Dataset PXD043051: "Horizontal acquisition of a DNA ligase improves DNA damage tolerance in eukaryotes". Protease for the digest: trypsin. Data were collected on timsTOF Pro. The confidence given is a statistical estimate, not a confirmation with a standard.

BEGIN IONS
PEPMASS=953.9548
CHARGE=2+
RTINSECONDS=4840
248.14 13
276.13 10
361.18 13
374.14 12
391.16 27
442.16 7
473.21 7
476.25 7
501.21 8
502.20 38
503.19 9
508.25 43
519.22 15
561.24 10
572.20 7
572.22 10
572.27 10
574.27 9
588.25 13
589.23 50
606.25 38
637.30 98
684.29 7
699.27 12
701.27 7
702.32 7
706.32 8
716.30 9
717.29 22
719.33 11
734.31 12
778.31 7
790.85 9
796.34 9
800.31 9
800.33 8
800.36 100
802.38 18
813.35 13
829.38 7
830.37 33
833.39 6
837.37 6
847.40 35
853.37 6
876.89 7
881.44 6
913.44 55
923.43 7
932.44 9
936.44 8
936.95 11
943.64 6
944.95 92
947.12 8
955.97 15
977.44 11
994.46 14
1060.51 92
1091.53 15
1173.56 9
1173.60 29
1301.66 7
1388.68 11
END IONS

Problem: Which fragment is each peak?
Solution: 361.18 = y3 +EGR, 508.25 = y4 +F, 637.30 = y5 +E, 800.36 = y6 +Y, 913.44 = y7 +L, 1060.51 = y8 +F, 1173.60 = y9 +I, 1301.66 = y10 +Q, 1388.68 = y11 +S, 276.13 = b2 +QF, 391.16 = b3 +D, 519.22 = b4 +Q, 606.25 = b5 +S, 734.31 = b6 +Q, 847.40 = b7 +I, 994.46 = b8 +F, 374.14 = b3-NH3, 501.21 = b4-H2O, 502.20 = b4-NH3, 588.25 = b5-H2O, 589.23 = b5-NH3, 716.30 = b6-H2O, 717.29 = b6-NH3, 829.38 = b7-H2O, 830.37 = b7-NH3, 977.44 = b8-NH3, 248.14 = a2, 944.95 = parent-H2O++

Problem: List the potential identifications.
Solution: QFDQSQIFLYEFEGR (99%)

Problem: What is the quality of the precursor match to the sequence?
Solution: Against the calculated m/z of 953.9521, the error is +2.8 ppm.